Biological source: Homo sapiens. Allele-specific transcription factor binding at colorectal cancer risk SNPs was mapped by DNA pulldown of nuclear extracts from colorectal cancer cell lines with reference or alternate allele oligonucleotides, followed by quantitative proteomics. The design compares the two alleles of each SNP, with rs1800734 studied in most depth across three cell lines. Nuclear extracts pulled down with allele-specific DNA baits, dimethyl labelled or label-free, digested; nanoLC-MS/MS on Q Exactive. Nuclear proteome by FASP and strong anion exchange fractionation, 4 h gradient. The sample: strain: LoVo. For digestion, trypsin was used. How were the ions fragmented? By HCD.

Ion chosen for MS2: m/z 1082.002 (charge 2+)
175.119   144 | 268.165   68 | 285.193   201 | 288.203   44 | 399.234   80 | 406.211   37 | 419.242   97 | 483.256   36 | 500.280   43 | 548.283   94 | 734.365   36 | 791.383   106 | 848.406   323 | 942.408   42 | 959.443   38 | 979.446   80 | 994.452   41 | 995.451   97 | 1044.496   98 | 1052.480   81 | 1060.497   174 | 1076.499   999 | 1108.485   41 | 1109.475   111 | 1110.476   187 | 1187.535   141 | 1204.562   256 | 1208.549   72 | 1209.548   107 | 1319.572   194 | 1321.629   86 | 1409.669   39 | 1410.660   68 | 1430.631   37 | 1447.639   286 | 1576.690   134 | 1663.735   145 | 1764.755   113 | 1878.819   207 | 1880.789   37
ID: [Carbamyl]-LKNTSEQDQPMGGWEMIR (near certain)
Modifications: carbamylation on the N-terminus; Elemental formula: C90H143N27O31S2; Monoisotopic mass: 2161.9885 Da; Backbone bonds with an ion: 16 of 17; From protein: Lamin-B1 (LMNB1, P20700); Protein's organism: Homo sapiens
Peak identities: 175.119 [y1], 268.165 [b2-NH3], 285.193 [b2], 288.203 [y2], 399.234 [b3], 419.242 [y3], 483.256 [b4-NH3], 500.280 [b4], 548.283 [y4], 734.365 [y5], 791.383 [y6], 848.406 [y7], 942.408 [b8-NH3], 959.443 [b8], 979.446 [y8], 995.451 [y17-NH3++], 1076.499 [y9], 1187.535 [y10-NH3], 1204.562 [y10], 1319.572 [y11], 1430.631 [y12-NH3], 1447.639 [y12], 1576.690 [y13], 1663.735 [y14], 1764.755 [y15], 1878.819 [y16]